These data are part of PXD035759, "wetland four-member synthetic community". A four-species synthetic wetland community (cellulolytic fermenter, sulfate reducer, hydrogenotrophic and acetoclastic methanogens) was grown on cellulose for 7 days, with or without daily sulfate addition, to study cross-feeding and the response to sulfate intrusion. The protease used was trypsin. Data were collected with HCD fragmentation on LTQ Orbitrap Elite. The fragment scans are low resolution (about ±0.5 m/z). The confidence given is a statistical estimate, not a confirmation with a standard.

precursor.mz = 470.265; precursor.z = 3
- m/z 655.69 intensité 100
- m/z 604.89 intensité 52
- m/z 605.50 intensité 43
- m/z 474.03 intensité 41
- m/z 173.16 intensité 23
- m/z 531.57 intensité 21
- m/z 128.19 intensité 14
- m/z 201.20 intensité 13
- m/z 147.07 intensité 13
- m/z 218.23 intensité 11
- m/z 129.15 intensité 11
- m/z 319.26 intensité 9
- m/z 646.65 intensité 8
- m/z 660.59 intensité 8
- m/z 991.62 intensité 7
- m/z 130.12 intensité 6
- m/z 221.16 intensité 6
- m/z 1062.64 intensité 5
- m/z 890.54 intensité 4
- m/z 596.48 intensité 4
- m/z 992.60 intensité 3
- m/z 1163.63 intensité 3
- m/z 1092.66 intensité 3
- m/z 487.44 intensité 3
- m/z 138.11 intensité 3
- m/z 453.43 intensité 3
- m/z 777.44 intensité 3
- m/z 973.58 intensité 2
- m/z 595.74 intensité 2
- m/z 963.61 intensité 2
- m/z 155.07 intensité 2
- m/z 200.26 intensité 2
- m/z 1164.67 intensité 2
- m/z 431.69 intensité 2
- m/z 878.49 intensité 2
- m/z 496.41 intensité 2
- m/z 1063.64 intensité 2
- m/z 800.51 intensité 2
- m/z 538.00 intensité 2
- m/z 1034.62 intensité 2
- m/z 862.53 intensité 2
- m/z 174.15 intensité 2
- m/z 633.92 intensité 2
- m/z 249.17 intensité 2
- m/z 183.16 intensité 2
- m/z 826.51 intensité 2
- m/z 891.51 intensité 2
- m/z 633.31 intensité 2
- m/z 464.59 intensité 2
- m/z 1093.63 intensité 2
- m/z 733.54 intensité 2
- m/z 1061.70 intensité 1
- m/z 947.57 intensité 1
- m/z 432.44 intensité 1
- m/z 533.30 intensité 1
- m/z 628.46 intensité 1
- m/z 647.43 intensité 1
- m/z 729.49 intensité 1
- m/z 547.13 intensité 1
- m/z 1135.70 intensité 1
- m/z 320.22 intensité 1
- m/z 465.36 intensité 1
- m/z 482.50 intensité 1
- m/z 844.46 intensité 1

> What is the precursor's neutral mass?
The calculation (m/z − 1.00728) × 3 returns 1407.773 Da.

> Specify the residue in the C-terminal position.
Lysine (K).

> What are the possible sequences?
1) VTFDGRLSTITAK | high, 99%

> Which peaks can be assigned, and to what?
ion	m/z
y1	147.07
y2	218.23
y3	319.26
y7	733.54
y9++	474.03
y10	1061.70
y10++	531.57
y11++	604.89
y12++	655.69
b2	201.20
y2-H2O	200.26
y12-H2O++	646.65
a2	173.16

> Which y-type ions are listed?
y1, y2, y3, y7, y9, y10, y11 and y12.

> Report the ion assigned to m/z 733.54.
Peak m/z 733.54 -> y7: the last 7 residues (LSTITAK), charge 1+.